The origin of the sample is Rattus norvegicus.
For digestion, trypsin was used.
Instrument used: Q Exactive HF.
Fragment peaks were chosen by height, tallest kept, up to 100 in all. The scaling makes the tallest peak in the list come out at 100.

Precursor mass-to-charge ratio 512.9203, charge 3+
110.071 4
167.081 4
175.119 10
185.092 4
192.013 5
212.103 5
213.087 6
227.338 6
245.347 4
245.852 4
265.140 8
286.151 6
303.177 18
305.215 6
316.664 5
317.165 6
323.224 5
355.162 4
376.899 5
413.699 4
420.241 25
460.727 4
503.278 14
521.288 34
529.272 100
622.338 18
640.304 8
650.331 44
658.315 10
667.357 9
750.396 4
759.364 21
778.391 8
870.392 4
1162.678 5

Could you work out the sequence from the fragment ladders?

The precursor has m/z 512.9203 and charge 3+, which gives a neutral mass of 1535.739 Da.

From a start of water plus a proton (19.018), the y ions read from the C-terminal end:
y1 175.119: +156.101 = R
y2 303.177: +128.058 = Q
y4 529.272: +226.095 = maybe E + P; order not shown
y5 658.315: +129.043 = E
y6 759.364: +101.049 = T
Last y ion to whole peptide (MH+): 777.38 = unidentified residues

Series: b; read from: N-terminus; start: a proton (1.007):
b1 420.241: +419.234 = D with the terminal +304.21
b2 521.288: +101.047 = T
b3 650.331: +129.043 = E
b4 778.391: +128.060 = Q

The steps fix (+304.21)-DTEQTE[226.095]QR, where a mass stands for residues that they leave open.

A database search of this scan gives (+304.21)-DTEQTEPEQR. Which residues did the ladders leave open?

226.095 = PE (calculated 226.095)
Peptide mass: 1535.739 Da (calculated).

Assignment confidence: 99%
Marked peaks:
- 175.119: y1
- 303.177: y2
- 529.272: y4
- 265.140: y4^2
- 658.315: y5
- 759.364: y6
- 420.241: b1
- 521.288: b2
- 650.331: b3
- 778.391: b4
- 286.151: y2-NH3
- 640.304: y5-H2O
- 870.392: y7-NH3
- 503.278: b2-H2O
- 622.338: a3
- 750.396: a4
- 355.162: internal PEQ
- 305.215: intact tag